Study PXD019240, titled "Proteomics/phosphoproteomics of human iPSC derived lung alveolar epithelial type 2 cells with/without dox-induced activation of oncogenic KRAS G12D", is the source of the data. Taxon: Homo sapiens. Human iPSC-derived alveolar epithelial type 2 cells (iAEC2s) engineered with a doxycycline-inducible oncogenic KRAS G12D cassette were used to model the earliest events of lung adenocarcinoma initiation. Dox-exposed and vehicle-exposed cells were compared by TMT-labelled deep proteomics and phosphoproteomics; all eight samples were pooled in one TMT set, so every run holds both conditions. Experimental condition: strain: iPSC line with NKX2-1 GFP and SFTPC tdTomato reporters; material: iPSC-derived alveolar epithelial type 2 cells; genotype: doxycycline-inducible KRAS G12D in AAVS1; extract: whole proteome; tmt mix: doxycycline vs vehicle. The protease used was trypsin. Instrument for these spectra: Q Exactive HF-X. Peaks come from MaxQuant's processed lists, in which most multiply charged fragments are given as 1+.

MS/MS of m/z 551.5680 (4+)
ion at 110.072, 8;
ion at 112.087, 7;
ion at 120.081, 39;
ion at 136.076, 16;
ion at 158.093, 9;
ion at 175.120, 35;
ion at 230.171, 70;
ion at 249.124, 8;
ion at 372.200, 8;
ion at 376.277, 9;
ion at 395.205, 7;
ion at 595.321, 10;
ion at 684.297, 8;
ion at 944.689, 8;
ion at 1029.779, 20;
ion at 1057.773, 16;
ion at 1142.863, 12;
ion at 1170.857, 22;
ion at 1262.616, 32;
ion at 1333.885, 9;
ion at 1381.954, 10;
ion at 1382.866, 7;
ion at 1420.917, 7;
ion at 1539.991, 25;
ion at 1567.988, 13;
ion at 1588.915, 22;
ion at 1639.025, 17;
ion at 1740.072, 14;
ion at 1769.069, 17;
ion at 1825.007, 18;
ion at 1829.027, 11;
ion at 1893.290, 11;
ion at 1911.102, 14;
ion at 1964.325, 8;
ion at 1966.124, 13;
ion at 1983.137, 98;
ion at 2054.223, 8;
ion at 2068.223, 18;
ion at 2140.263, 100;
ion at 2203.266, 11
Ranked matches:
1. (+229.16)-IK(+229.16)FK(+229.16)ESFAEM(+15.99)NR [0.90]
Modifications: a TMT 6/10/11-plex tag on the N-terminus, a TMT 6/10/11-plex tag on K2, a TMT 6/10/11-plex tag on K4 and oxidation on M10
Elemental formula: C91[13C]12H166N21[15N]3O26S
Mass error: -0.5 ppm
Share of listed intensity explained: 31%
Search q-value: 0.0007
Peaks accounted for: 112.087 [immonium R-NH3] | 120.081 [immonium F] | 158.093 [y1-NH3+] | 175.120 [y1+] | 230.171 [intact tag] | 372.200 [y3-CH4SO+] | 1333.885 [b5+] | 1420.917 [b6+] | 1539.991 [a7+] | 1567.988 [b7+] | 1639.025 [b8+] | 2203.266 [p+]